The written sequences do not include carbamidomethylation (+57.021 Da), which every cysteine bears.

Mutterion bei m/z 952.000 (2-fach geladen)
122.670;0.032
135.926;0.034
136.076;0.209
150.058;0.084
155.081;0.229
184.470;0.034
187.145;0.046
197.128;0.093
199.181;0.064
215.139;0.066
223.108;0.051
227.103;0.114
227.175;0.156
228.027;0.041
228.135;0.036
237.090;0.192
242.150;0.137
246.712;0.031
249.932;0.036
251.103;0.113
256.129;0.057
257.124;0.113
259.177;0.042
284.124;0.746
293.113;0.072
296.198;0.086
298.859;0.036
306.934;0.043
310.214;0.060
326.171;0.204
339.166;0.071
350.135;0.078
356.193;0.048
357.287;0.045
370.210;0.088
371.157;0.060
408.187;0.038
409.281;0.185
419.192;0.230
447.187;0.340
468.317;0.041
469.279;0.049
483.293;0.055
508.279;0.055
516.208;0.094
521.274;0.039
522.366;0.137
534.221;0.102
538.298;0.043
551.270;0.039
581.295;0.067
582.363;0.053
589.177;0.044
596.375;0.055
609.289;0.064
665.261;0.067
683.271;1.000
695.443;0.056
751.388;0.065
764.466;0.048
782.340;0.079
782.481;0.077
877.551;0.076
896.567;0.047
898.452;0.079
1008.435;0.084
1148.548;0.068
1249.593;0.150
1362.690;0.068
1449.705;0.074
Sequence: LLLQQVSLPEVPGEYSM
Match confidence: firm
Modified residues: none; Molecular formula: C86H139N19O27S; Calculated mass: 1901.9809 Da; Bonds covered: 10 of 16; From protein: Alpha-2-macroglobulin (A2M, Q7SIH1); Species: Bos taurus; Termini: one end was not made by the enzyme
Identified fragments:
imm. Y: 136.076
y1: 150.058
a2: 199.181
b2: 227.175
y2: 237.090
int. PGE: 284.124
int. PEV: 326.171
int. GEY: 350.135
int. QQV: 356.193
int. LQQ: 370.210
int. PGEY: 447.187
b4: 468.317
int. LQQV: 469.279
int. LLQQ: 483.293
int. PGEYS: 534.221
b5: 596.375
int. PEVPGE: 609.289
y6-H2O: 665.261
y6: 683.271
b6: 695.443
b7-H2O: 764.466
y7: 782.340
b7: 782.481
b8-H2O: 877.551
y9: 1008.435

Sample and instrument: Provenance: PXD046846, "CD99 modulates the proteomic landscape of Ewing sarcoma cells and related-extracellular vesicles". Biological source: Homo sapiens. Vesicles precipitated from 24 h conditioned medium (vesicle-depleted serum) with ExoQuick-TC, desalted, RIPA lysis, acetone precipitation, reduction/alkylation, trypsin digestion; C18 UHPLC, Q Exactive Plus, positive mode, data-dependent top 10 HCD, label-free MaxQuant quantification. Experimental condition: strain: TC-71; material: extracellular vesicles from cell culture medium; health: Ewing sarcoma; medium: IMDM with 10% vesicle-depleted fetal bovine serum; time: 24 h conditioning; extract: RIPA lysate, tryptic digest. Enzymatic digestion was performed using trypsin.